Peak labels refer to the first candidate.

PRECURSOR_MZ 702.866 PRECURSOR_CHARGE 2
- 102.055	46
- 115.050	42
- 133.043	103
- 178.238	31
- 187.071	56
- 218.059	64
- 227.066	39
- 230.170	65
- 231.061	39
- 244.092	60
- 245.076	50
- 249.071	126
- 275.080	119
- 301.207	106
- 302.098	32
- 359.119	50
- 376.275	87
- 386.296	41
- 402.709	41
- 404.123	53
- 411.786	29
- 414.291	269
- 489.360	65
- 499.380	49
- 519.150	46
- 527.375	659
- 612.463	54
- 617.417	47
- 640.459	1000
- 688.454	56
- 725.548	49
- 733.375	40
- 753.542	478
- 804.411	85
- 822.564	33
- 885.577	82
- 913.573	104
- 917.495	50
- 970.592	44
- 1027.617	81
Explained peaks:
y2	249.071
b1	301.207
b2	414.291
b3	527.375
b4	640.459
b5	753.542
b6	913.573
b7	970.592
b8	1027.617
y2-H2O	231.061
a2	386.296
a3	499.380
a4	612.463
a5	725.548
a6	885.577
internal-GG	115.050
internal-GE	187.071
internal-C(+57.02)G	218.059
internal-ED-H2O	227.066
internal-GGE	244.092
internal-ED	245.076
internal-C(+57.02)GG	275.080
internal-GED	302.098
internal-GGED	359.119
internal-C(+57.02)GGE	404.123
Imm-E	102.055
Imm-C(cam)	133.043
tag ion	230.170
Peptide call: (+229.16)-ALLLLC(+57.02)GGEDD (confidence 0.99)
Elemental formula: C57[13C]4H102N13[15N]O21S
Matched intensity: 87%
Bonds covered: 9 of 10
Source protein: Annexin (ANXA5, A0ABI7XV86)
Precursor neutral mass: 1403.717 Da
Order not fixed by the main ion series: none
Looks chimeric with: (+229.16)-M(+15.99)IENAILDLC(+57.02)AQLK(+229.16)/3 at m/z 702.73, with y1 376.275, y2 489.360, y3 617.417, y4 688.454, b4 733.375, b5 804.411, b6 917.495

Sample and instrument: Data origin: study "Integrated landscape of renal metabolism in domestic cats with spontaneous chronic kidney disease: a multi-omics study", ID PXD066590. Organism: Felis catus. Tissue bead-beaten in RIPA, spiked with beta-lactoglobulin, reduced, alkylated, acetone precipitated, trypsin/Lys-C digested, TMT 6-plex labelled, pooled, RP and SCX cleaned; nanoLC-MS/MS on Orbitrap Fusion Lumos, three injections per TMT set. Sample conditions: material: kidney medulla. Digestion was done with trypsin. The instrument used was Orbitrap Fusion Lumos.